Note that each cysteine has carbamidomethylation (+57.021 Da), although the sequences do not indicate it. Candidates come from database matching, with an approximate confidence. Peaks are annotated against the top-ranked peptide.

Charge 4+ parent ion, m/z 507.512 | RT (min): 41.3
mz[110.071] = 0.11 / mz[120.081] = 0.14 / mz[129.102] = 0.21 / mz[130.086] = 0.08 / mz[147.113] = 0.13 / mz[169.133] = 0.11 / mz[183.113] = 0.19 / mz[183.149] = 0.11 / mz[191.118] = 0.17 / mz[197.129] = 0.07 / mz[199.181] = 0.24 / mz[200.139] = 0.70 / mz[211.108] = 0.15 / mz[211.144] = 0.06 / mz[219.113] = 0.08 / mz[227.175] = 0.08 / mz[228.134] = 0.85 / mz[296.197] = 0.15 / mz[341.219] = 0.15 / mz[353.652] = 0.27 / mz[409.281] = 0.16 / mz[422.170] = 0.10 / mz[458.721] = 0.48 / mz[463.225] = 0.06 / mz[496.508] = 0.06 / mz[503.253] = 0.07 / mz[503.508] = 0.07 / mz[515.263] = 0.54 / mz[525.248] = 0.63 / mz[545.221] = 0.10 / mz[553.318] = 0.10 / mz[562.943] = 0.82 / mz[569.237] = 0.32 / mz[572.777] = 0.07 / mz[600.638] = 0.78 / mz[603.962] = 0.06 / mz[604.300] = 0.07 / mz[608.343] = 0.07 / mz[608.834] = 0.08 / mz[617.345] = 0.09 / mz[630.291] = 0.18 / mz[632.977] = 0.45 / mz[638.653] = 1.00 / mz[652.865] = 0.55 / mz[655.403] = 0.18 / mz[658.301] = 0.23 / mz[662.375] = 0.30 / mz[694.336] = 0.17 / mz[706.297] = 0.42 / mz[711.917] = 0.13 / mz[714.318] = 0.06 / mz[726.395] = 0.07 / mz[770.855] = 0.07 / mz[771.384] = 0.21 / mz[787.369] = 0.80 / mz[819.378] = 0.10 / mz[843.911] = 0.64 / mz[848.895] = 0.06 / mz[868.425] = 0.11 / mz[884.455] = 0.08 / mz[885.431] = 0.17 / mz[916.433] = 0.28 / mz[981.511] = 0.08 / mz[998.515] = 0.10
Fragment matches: 110.071 [imm H], 120.081 [imm F], 129.102 [y1-H2O], 130.086 [y1-NH3], 147.113 [y1], 183.149 [internal LP-CO], 199.181 [internal II-CO], 200.139 [a2], 211.108 [b2-NH3], 211.144 [internal LP], 227.175 [internal II], 228.134 [b2], 341.219 [b3], 353.652 [y5 2+], 422.170 [y3], 458.721 [y7 2+], 463.225 [y11 3+], 503.253 [precursor-NH3 4+], 503.508 [precursor-NH3 4+ M+1], 515.263 [y8 2+], 525.248 [y13 3+], 562.943 [y14 3+], 569.237 [y4], 572.777 [y9 2+], 600.638 [y15 3+], 630.291 [y10 2+], 638.653 [y16 3+], 652.865 [b12-NH3 2+], 694.336 [y11 2+], 706.297 [y5], 787.369 [y13 2+], 819.378 [y6], 843.911 [y14 2+], 916.433 [y7], 998.515 [b9]
Putative IDs:
  INIIGEKDDLPIHFCDK [high]
Matched intensity: 75%
Bond coverage: 14 of 16
Residues whose order the peaks leave open: G5-E6, C15-D16

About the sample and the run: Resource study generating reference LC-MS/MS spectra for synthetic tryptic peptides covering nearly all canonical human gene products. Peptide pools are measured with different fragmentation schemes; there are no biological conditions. Sample conditions: run type: standard. The experiment used HCD for fragmentation. No biological sample was used; the peptides were synthesised.